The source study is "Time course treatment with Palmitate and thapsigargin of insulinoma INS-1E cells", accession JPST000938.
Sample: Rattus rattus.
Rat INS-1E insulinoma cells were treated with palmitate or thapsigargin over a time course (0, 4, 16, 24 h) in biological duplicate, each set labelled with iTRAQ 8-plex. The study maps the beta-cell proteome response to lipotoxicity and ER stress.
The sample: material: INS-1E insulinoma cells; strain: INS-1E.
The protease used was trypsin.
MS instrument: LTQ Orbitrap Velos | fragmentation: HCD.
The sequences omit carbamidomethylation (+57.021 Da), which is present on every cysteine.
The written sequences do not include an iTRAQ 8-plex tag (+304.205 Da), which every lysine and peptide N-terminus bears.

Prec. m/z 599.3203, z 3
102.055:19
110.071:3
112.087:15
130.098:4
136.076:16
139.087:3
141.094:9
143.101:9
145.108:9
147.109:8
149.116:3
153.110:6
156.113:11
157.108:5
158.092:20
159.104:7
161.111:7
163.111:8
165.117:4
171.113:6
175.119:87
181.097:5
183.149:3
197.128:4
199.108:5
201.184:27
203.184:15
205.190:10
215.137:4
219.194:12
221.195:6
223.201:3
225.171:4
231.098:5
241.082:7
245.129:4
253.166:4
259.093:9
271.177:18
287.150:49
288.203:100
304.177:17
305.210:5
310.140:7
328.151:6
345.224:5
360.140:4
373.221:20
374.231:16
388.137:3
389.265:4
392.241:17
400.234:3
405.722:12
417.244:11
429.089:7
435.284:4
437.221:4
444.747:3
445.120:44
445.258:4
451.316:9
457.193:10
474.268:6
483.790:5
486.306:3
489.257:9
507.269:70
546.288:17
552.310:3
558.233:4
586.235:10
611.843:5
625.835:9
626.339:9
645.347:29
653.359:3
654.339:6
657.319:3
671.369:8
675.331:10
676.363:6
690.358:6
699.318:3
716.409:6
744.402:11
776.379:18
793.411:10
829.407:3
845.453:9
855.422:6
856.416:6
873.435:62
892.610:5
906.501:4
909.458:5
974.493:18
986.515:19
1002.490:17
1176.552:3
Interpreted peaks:
  102.055 E immonium
  112.087 R-NH3 immonium
  157.108 y1-H2O
  158.092 y1-NH3
  171.113 internal PT-CO
  175.119 y1
  181.097 internal PT-H2O
  199.108 internal PT
  231.098 internal TE
  241.082 internal EE-H2O
  259.093 internal EE
  271.177 y2-NH3
  288.203 y2
  304.177 internal FR
  305.210 tag ion
  310.140 internal PTE-H2O
  328.151 internal PTE
  360.140 internal TEE
  388.137 internal EEE
  392.241 b1
  405.722 b4(2+)
  417.244 y3
  437.221 y7(2+)
  457.193 internal PTEE
  489.257 b2-H2O
  507.269 b2
  546.288 y4
  552.310 b7-H2O(2+)
  586.235 internal PTEEE
  625.835 b8(2+)
  626.339 a3
  645.347 y10(2+)
  654.339 b3
  657.319 y5-H2O
  675.331 y5
  690.358 b9(2+)
  699.318 internal PTEEEI
  776.379 y6
  793.411 b4-NH3
  855.422 y7-H2O
  856.416 y7-NH3
  873.435 y7
  906.501 b5-NH3
  986.515 y8
Proposed peptide: SDFRLPTEEEIR
Confidence: 0.99
Mods: only the fixed ones | Theoretical neutral mass: 1794.9419 Da | Precursor error: -1.6 ppm | Explained intensity: 59% | Backbone bonds with an ion: 11 of 11